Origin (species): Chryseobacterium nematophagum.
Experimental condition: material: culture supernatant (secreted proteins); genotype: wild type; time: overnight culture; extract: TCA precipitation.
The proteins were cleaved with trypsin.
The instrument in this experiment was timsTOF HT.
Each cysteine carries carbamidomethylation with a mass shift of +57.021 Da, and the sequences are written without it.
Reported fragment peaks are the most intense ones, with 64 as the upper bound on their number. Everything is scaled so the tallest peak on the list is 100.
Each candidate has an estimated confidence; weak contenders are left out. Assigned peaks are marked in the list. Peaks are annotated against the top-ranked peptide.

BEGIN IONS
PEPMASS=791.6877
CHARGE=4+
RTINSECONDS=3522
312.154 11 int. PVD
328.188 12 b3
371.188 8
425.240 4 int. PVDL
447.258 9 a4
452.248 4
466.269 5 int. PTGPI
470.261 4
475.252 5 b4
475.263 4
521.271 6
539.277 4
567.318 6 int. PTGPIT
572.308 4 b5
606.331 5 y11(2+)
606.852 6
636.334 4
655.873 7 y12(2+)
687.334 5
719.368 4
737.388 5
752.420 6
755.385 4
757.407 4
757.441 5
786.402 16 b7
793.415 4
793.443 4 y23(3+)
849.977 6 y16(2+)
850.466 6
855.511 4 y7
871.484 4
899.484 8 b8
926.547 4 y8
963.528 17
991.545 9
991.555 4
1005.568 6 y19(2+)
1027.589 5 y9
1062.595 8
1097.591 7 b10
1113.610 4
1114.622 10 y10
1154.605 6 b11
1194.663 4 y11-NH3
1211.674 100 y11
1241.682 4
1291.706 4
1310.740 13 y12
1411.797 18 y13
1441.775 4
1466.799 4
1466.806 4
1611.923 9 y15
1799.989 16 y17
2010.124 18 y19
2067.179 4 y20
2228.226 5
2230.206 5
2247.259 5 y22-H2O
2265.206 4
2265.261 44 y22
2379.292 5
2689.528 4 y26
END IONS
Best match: VLDFPVDLPTGPITSTVTVPSTAVENKPLR [near certain]
Modified residues: none
Formula: C143H235N35O45
Theoretical neutral mass: 3162.7176 Da